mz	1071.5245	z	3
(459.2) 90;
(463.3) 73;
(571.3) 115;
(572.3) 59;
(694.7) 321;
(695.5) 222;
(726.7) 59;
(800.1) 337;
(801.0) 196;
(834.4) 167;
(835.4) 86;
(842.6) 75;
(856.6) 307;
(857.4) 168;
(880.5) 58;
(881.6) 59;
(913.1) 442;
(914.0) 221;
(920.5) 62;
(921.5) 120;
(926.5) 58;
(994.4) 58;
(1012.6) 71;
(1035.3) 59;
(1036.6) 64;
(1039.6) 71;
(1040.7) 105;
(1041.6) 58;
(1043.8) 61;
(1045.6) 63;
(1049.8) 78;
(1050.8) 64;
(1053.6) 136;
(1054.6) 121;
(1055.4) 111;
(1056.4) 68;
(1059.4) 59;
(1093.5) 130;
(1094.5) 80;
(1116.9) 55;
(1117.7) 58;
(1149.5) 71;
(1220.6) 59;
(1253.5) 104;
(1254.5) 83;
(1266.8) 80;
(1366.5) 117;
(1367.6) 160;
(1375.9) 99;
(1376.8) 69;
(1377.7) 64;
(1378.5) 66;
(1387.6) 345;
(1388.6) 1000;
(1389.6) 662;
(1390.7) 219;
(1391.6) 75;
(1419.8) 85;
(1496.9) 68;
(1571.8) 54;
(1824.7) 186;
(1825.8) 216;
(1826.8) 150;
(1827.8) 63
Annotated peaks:
463.3: y5
921.5: y9
1149.5: y11
1220.6: y12
1388.6: y14
694.7: y14^2
881.6: y17^2
459.2: b4
994.4: b8
1093.5: b9
800.1: b14^2
856.6: b15^2
1824.7: b16
913.1: b16^2
1375.9: b25^2
1366.5: b25-H2O^2
834.4: y8 or b7
1094.5: b9 isotope
1389.6: y14 isotope
1825.8: b16 isotope
Best hit: VVFLPDYC(cam)VSAAEM(ox)LIPAADISEQ(deam)ISTAGK [highly likely]
PTMs: carbamidomethylation on C8, oxidation on M14 and deamidation on Q24 | Calculated monoisotopic mass: 3211.5669 Da | Precursor error: -4.7 ppm | Share of listed intensity explained: 51% | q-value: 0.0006 | Neutral mass: 3211.552 Da

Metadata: The digesting enzyme was trypsin. Instrument = LTQ Orbitrap Velos. Low-resolution MS/MS; allow 0.5 m/z on fragment masses.